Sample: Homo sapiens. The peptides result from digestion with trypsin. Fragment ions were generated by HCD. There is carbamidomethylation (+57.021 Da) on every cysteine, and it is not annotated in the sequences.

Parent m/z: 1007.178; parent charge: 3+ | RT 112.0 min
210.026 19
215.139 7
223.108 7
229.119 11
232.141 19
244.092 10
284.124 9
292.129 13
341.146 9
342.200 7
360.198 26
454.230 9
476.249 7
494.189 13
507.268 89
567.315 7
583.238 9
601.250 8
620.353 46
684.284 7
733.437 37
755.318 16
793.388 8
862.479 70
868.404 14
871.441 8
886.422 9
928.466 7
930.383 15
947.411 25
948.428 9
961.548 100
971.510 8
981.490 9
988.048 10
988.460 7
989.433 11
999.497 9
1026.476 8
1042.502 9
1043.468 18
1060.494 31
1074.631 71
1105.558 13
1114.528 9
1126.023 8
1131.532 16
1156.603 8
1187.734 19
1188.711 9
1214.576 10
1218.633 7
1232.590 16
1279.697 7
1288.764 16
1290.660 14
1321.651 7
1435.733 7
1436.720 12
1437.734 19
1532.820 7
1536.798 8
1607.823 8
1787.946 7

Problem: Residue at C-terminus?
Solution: Arginine, i.e. R.

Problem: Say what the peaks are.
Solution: 215.14 -> int TL | 223.11 -> a2 | 229.12 -> int VE | 232.14 -> y2 | 244.09 -> int NE | 341.15 -> int NEP | 342.20 -> int IVE | 360.20 -> y3 | 454.23 -> int PENL | 494.19 -> b4 | 507.27 -> y4 | 567.32 -> int PENLI | 620.35 -> y5 | 733.44 -> y6 | 862.48 -> y7 | 930.38 -> b8-NH3 | 947.41 -> b8 | 961.55 -> y8 | 971.51 -> y18-H2O++ | 1043.47 -> b9-NH3 | 1060.49 -> b9 | 1074.63 -> y9 | 1131.53 -> b10 | 1214.58 -> b11-H2O | 1232.59 -> b11 | 1288.76 -> y11 | 1532.82 -> y13 | 1787.95 -> y16

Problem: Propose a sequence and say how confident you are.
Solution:
1. SYNEPENLIATGPTN[Deamidated]ETLIVELLFQGR, 98%

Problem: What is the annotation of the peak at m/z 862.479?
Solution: It is y7 at m/z 862.479: the last 7 residues (ELLFQGR), charge 1+.

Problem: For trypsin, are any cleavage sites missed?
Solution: No.

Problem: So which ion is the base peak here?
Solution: Assignment for m/z 961.548: y8, i.e. the last 8 residues (VELLFQGR), charge 1+.